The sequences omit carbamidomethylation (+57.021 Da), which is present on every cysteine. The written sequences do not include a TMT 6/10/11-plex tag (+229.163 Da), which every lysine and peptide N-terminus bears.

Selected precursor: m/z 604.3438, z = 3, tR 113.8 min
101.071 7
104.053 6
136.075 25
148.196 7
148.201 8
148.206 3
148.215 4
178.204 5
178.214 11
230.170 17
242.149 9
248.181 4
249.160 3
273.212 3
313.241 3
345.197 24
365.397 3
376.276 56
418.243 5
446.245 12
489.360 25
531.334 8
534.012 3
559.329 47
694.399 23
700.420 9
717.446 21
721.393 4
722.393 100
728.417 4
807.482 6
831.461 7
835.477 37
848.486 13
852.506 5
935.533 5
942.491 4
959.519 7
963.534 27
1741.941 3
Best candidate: N(deam)TLYLQMNNLK
Reliability: almost certain, 99%
Modifications: deamidation on N1; Formula: C75[13C]8H137N17[15N]2O23S; Theoretical neutral mass: 1810.0065 Da; Explained intensity: 85%; Bond coverage: 9 of 10; Neutral mass: 1810.010 Da; Residues the ladder does not order: none
Assignments:
722.393  b4
376.276  y1
559.329  b3
835.477  b5
963.534  b6
136.075  imm. Y
489.360  y2
345.197  b1
694.399  a4
717.446  y4
230.170  tag ion
848.486  y5
446.245  b2
700.420  y4-NH3
242.149  int. LQ
531.334  a3
101.071  imm. Q
831.461  y5-NH3
959.519  y6-NH3
104.053  imm. M
807.482  a5

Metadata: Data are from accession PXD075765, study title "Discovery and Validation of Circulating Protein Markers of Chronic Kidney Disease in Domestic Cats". In terms of species, the sample is from Felis catus. The digesting enzyme was trypsin. Acquisition was done on Orbitrap Fusion Lumos.